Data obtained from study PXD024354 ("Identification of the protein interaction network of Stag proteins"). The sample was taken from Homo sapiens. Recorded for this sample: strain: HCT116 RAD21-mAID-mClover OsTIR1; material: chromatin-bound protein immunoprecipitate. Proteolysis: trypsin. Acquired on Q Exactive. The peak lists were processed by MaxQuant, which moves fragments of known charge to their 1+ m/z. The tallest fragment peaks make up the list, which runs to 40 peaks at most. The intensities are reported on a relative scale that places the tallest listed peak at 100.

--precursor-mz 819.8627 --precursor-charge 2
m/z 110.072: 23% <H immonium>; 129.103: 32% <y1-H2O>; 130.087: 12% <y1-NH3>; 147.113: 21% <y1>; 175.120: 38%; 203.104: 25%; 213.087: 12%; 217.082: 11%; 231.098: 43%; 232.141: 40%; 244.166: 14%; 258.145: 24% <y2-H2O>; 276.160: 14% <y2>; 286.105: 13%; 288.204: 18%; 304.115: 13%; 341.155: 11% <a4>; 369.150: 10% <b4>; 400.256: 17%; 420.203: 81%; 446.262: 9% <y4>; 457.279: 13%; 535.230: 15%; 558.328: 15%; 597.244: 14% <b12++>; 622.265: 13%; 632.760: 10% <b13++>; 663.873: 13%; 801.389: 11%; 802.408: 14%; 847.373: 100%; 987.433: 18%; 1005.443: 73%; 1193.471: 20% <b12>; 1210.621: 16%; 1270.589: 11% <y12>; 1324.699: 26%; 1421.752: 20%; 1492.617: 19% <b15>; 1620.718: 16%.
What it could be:
  SSGHSSSELSPDAVEK with a sodium ion in place of a proton (+21.982 Da) (unlocalised)	40%
Precursor neutral mass: 1637.711 Da